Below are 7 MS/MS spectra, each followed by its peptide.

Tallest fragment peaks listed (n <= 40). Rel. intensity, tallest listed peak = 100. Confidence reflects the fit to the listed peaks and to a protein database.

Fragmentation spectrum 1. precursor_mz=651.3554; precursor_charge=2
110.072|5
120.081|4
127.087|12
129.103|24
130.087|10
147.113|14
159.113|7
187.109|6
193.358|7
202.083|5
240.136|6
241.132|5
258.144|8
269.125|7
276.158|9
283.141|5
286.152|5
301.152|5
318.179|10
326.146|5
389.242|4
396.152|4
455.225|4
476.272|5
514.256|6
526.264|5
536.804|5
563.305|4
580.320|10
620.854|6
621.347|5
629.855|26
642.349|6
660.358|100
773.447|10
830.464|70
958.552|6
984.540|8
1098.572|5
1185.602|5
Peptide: [Carbamyl]-VSNKGLPSSIEK
Confidence: 99%
Monoisotopic mass: 1300.6987 Da; Protein: Immunoglobulin heavy constant gamma 4 (IGHG4, P01861); Position in protein: 203-214
Peak assignments:
- y1+, 147.113
- y2+, 276.158
- y3+, 389.242
- y4+, 476.272
- y5+, 563.305
- y6+, 660.358
- y7+, 773.447
- y8+, 830.464
- y9+, 958.552
- y10++, 536.804
- y11++, 580.320
- y1-H2O+, 129.103
- y1-NH3+, 130.087
- y2-H2O+, 258.144
- b3-H2O+, 326.146
- b4-NH3+, 455.225
- internal SN, 202.083
- internal PSSIE, 514.256

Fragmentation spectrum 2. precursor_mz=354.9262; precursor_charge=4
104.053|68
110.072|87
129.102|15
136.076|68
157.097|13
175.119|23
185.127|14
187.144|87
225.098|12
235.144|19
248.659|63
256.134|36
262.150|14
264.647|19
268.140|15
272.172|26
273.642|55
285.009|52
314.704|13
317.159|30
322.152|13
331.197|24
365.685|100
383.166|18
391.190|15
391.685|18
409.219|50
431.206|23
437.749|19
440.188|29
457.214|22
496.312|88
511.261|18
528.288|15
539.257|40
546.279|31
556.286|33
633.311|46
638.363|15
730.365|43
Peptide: QRN[Deamidated]GVMPSHFSR
Confidence: 98%
Monoisotopic mass: 1415.6728 Da; Protein: Small ribosomal subunit protein eS19 (RPS19, P39019); Position in protein: 83-94
Peak assignments:
- y1+, 175.119
- y2+, 262.150
- y3+, 409.219
- y4+, 546.279
- y4++, 273.642
- y5+, 633.311
- y5++, 317.159
- y6+, 730.365
- y6++, 365.685
- y7++, 431.206
- b4+, 457.214
- b5+, 556.286
- b2-NH3+, 268.140
- b3-NH3+, 383.166
- b4-NH3+, 440.188
- b5-NH3+, 539.257
- a5+, 528.288
- internal GV-CO, 129.102
- internal GV, 157.097
- internal SH, 225.098
- internal PSH, 322.152
- imm M, 104.053
- imm H, 110.072

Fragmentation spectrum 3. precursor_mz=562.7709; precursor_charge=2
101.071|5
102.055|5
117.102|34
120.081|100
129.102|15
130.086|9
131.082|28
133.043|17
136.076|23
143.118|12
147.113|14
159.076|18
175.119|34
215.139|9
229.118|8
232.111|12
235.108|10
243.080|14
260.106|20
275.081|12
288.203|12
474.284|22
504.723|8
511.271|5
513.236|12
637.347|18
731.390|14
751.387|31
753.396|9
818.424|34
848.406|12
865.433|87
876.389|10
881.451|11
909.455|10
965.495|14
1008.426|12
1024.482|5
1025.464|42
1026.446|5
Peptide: VC[Carbamidomethyl]NNYWIR
Confidence: 99%
Monoisotopic mass: 1123.5233 Da; Protein: Dual oxidase 2 (DUOX2, Q9NRD8); Position in protein: 369-376
Peak assignments:
- y1+, 175.119
- y2+, 288.203
- y3+, 474.284
- y4+, 637.347
- y5+, 751.387
- y6+, 865.433
- y7+, 1025.464
- y7++, 513.236
- b2+, 260.106
- y6-NH3+, 848.406
- y7-NH3+, 1008.426
- y7-NH3++, 504.723
- a2+, 232.111
- internal C[Carbamidomethyl]N, 275.081
- imm C(cam), 133.043
- imm Y, 136.076

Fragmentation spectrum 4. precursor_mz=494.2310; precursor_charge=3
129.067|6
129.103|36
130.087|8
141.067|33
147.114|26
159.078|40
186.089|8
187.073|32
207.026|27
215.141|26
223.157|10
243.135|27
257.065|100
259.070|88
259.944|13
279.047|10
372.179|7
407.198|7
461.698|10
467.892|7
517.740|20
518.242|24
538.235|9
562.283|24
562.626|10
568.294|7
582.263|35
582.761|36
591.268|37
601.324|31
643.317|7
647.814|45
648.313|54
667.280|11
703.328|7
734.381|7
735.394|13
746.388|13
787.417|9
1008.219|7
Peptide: GQ[Deamidated]IEEQKEMMEK
Confidence: 99%
Monoisotopic mass: 1479.6585 Da; Protein: Pre-mRNA-processing factor 6 (PRPF6, O94906); Position in protein: 716-727
Peak assignments:
- y1+, 147.114
- y3+, 407.198
- y4+, 538.235
- y5+, 667.280
- y9++, 591.268
- y10++, 647.814
- b2+, 187.073
- y1-H2O+, 129.103
- y1-NH3+, 130.087
- y8-H2O++, 517.740
- y9-H2O++, 582.263
- y9-NH3++, 582.761
- y11-H2O++, 703.328
- a2+, 159.078
- internal Q[Deamidated]IE, 372.179
- y8-H2O++ isotope, 518.242
- y10++ isotope, 648.313

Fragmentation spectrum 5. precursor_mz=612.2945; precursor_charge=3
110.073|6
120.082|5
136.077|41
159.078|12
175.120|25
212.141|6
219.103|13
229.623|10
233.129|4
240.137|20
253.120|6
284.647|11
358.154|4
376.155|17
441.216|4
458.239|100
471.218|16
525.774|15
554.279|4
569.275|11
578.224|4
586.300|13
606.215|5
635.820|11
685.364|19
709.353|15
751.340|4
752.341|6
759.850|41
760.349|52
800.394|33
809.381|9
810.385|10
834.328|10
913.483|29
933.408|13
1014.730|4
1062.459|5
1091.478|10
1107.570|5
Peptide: GTVC[Carbamidomethyl]FYGHLDVQPADR
Confidence: 99%
Monoisotopic mass: 1833.8468 Da; Protein: Beta-Ala-His dipeptidase (CNDP1, Q96KN2); Position in protein: 125-140
Peak assignments:
- y1+, 175.120
- y4+, 458.239
- y4++, 229.623
- y5+, 586.300
- y6+, 685.364
- y7+, 800.394
- y8+, 913.483
- y9++, 525.774
- y10+, 1107.570
- y10++, 554.279
- y11++, 635.820
- y12++, 709.353
- b2+, 159.078
- y4-NH3+, 441.216
- y5-NH3+, 569.275
- y5-H2O++, 284.647
- b3-H2O+, 240.137
- internal YGH, 358.154
- imm H, 110.073
- imm F, 120.082
- imm Y, 136.077

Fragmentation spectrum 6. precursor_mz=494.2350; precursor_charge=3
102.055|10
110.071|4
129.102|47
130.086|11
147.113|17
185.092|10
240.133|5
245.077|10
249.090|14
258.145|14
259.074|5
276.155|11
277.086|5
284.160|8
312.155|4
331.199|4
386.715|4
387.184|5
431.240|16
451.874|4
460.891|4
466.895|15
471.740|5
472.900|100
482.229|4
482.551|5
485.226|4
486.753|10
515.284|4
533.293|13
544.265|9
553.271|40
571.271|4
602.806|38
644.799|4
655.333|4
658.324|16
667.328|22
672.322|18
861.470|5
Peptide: M[Oxidation]EVDEAEKKEEK
Confidence: 99%
Monoisotopic mass: 1479.6763 Da; Protein: 26S proteasome non-ATPase regulatory subunit 1 (PSMD1, Q99460); Position in protein: 854-865
Peak assignments:
- y1+, 147.113
- y2+, 276.155
- y4+, 533.293
- y5++, 331.199
- y7+, 861.470
- y7++, 431.240
- y9++, 553.271
- y10++, 602.806
- y11++, 667.328
- b2+, 277.086
- y1-H2O+, 129.102
- y1-NH3+, 130.086
- y2-H2O+, 258.145
- y3-H2O+, 387.184
- y4-H2O+, 515.284
- y6-H2O++, 386.715
- y8-H2O++, 486.753
- y9-H2O++, 544.265
- y11-H2O++, 658.324
- b2-H2O+, 259.074
- b3-CH4SO+, 312.155
- a2+, 249.090
- precursor-CH4SO+++, 472.900
- internal DE, 245.077
- imm E, 102.055

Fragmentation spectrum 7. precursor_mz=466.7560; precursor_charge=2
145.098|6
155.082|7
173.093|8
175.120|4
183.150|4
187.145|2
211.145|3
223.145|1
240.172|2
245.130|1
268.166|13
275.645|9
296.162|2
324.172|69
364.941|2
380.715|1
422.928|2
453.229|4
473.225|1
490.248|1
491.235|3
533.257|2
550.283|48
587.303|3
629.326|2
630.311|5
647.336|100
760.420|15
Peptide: ATLPPFMR
Confidence: 99%
Monoisotopic mass: 931.4950 Da; Protein: Protein SSX5 (SSX5, O60225); Position in protein: 65-72
Peak assignments:
- y1+, 175.120
- y3+, 453.229
- y4+, 550.283
- y4++, 275.645
- y5+, 647.336
- y5++, 324.172
- y6+, 760.420
- y6++, 380.715
- b2+, 173.093
- y4-NH3+, 533.257
- y5-NH3+, 630.311
- b2-H2O+, 155.082
- b3-H2O+, 268.166
- a2+, 145.098
- internal LP-CO, 183.150
- internal LP, 211.145
- internal PF, 245.130
- internal PPFM, 473.225

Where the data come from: Origin (species): Homo sapiens. The proteins had been digested by trypsin. Which fragmentation method? HCD.